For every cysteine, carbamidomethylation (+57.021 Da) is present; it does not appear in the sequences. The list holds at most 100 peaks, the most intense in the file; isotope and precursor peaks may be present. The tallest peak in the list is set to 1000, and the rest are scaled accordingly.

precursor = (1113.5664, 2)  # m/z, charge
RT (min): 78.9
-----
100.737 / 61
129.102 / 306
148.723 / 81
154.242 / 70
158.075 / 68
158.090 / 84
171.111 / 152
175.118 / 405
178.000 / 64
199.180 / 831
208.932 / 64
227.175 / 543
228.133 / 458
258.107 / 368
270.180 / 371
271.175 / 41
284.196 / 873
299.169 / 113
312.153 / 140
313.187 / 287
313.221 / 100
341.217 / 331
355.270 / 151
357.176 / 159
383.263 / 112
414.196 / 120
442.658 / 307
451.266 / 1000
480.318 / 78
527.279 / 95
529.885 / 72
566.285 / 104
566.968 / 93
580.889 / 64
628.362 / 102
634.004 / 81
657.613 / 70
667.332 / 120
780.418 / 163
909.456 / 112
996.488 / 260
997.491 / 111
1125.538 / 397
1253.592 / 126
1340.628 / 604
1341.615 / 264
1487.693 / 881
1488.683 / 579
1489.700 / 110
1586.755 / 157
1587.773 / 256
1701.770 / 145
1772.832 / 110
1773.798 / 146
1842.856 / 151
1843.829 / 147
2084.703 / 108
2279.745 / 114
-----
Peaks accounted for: 175.118 [y(1) +R], 451.266 [y(3) +YL], 566.285 [y(4) +D], 667.332 [y(5) +T], 780.418 [y(6) +L], 909.456 [y(7) +E], 996.488 [y(8) +S], 1125.538 [y(9) +E], 1253.592 [y(10) +Q], 1340.628 [y(11) +S], 1487.693 [y(12) +F], 1586.755 [y(13) +V], 1701.770 [y(14) +D], 1772.832 [y(15) +A], 1843.829 [y(16) +A], 227.175 [b(2) +II], 284.196 [b(3) +G], 383.263 [b(4) +V], 158.090 [y(1)-NH3], 271.175 [y(2)-NH3], 199.180 [a(2)], 355.270 [a(4)], 171.111 [int IG], 228.133 [int GVA], 258.107 [int QE], 270.180 [int IGV], 299.169 [int GVAA], 341.217 [int IGVA], 357.176 [int VAAD], 997.491 [y(8) isotope]
Sequences that fit:
1. IIGVAADVFSQESELTDYLR (very strong, 99%)
Monoisotopic mass: 2225.1216 Da
Mass error: -1.5 ppm
Matched intensity: 70%
Order not fixed by the main ion series: Y18-L19

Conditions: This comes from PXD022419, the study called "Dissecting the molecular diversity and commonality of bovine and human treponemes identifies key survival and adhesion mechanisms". The sample: material: cell pellet. The proteins underwent trypsin digestion. The instrument was Q Exactive.